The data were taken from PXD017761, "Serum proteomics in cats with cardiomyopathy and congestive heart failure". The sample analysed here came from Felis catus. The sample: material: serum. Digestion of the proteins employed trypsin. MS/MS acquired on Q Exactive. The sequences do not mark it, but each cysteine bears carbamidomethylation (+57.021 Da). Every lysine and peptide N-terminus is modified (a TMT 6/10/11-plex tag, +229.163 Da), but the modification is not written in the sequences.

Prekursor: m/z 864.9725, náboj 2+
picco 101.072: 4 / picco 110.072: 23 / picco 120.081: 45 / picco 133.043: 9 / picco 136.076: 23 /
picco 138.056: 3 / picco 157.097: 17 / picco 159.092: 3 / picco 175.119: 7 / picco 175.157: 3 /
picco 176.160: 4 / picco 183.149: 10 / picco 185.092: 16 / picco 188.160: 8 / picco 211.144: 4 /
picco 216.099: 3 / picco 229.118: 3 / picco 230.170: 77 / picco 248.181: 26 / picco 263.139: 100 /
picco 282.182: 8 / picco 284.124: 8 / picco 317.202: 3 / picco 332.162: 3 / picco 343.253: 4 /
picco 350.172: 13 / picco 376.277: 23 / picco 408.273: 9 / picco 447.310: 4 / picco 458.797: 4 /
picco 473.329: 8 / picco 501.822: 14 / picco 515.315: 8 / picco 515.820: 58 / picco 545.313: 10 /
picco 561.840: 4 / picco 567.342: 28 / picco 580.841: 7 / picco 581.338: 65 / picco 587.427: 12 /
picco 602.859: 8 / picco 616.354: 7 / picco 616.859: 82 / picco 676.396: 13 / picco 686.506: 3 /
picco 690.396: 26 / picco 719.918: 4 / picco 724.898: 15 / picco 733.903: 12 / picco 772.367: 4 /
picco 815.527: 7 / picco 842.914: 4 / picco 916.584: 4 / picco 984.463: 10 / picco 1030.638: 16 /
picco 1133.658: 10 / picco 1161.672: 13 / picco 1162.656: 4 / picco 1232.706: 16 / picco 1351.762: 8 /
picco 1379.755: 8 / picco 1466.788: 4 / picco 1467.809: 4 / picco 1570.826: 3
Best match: KVETNMAFSPF (prob. 0.99)
Chemical formula: C74[13C]8H127N15[15N]2O21S; Monoisotopic mass: 1727.9322 Da; Mass error: -1.0 ppm; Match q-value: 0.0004; Source protein: Serpin domain-containing protein (SERPING1, A0ABI7Y7Z6); Position in protein: 174-184; Protein's organism: Felis catus; Observed mass: 1727.930 Da; Termini: one end was not made by the enzyme
Annotated peaks: y2 = 263.14, y3 = 350.17, b1 = 587.43, b2 = 686.51, b3 = 815.53, b4 = 916.58, b5 = 1030.64, b5²⁺ = 515.82, b6 = 1161.67, b6²⁺ = 581.34, b7 = 1232.71, b7²⁺ = 616.86, b8 = 1379.76, b8²⁺ = 690.40, b9 = 1466.79, b9²⁺ = 733.90, y3-H2O = 332.16, b9-H2O²⁺ = 724.90, int. SP-CO = 157.10, int. SP = 185.09, int. TN = 216.10, int. VE = 229.12, imm(F) = 120.08, cleaved tag = 230.17